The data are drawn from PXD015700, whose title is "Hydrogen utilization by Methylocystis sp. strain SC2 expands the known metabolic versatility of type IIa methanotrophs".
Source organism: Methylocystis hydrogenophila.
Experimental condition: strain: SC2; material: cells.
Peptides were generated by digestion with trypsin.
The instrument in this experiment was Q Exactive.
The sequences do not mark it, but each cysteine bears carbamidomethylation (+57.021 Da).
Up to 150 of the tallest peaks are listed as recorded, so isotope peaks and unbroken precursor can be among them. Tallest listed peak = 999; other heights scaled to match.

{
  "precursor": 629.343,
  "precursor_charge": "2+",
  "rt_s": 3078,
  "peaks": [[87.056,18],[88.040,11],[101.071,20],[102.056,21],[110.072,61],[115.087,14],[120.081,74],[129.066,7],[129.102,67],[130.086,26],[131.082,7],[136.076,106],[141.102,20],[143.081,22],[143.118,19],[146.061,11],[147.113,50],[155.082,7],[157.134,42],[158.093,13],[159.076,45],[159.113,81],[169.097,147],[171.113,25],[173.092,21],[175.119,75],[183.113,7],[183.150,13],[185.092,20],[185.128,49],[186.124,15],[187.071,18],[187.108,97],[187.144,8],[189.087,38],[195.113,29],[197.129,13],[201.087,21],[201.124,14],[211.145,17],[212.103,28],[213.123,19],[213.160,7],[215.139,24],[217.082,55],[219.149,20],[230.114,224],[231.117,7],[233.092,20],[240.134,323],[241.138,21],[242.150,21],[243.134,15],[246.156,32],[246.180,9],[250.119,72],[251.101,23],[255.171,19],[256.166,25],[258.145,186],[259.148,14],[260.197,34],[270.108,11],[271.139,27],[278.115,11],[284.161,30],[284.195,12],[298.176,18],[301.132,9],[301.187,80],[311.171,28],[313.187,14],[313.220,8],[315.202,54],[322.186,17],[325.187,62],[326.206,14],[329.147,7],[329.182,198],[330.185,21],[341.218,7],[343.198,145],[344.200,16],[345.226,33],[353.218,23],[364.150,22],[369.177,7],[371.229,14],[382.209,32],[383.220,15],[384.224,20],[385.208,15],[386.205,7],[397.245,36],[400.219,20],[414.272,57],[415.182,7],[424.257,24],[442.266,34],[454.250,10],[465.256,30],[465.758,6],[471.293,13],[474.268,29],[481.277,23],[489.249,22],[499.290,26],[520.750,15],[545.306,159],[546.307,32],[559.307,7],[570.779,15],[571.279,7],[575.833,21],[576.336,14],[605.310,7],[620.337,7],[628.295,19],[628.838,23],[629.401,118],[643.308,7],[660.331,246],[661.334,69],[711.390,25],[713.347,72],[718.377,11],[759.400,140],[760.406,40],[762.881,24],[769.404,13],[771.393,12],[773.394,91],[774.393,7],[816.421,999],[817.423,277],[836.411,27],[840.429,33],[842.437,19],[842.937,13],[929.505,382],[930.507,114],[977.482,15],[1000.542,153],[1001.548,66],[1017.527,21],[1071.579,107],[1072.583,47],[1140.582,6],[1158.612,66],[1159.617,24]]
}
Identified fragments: 88.040 [immonium D]; 102.056 [immonium E]; 115.087 [internal AA-CO]; 131.082 [internal SA-CO]; 143.081 [internal AA]; 143.118 [internal LG-CO]; 157.134 [internal AL-CO]; 158.093 [y1-NH3]; 159.076 [internal SA]; 159.113 [a2]; 169.097 [b2-H2O]; 171.113 [internal LG]; 173.092 [internal AE-CO]; 175.119 [y1]; 185.128 [internal AL]; 187.071 [internal DA]; 187.108 [b2]; 201.087 [internal AE]; 212.103 [internal SAA-H2O]; 230.114 [internal SAA]; 231.117 [internal SAA isotope]; 240.134 [b3-H2O]; 241.138 [b3-H2O isotope]; 242.150 [internal ALG]; 246.156 [y2]; 256.166 [internal AAL]; 258.145 [b3]; 259.148 [b3 isotope]; 301.187 [a4]; 311.171 [b4-H2O]; 313.187 [internal AALG]; 329.182 [b4]; 330.185 [b4 isotope]; 341.218 [internal ALGV]; 343.198 [internal SAAL]; 344.200 [internal SAAL isotope]; 345.226 [y3]; 385.208 [internal LGVD]; 414.272 [a5]; 415.182 [internal VDAE]; 424.257 [b5-H2O]; 442.266 [b5]; 465.256 [y9++]; 465.758 [y9++ isotope]; 471.293 [a6]; 474.268 [y4]; 481.277 [b6-H2O]; 499.290 [b6]; 545.306 [y5]; 546.307 [y5 isotope]; 620.337 [prec-H2O++]; 643.308 [y6-NH3]; 660.331 [y6]; 661.334 [y6 isotope]; 759.400 [y7]; 760.406 [y7 isotope]; 816.421 [y8]; 817.423 [y8 isotope]; 929.505 [y9]; 930.507 [y9 isotope]; 1000.542 [y10]; 1001.548 [y10 isotope]; 1071.579 [y11]; 1072.583 [y11 isotope]; 1158.612 [y12]; 1159.617 [y12 isotope]
Ranked matches:
- VSAALGVDAEVAR (0.99)
Bonds covered: 12 of 12
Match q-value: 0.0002
Order not fixed by the main ion series: none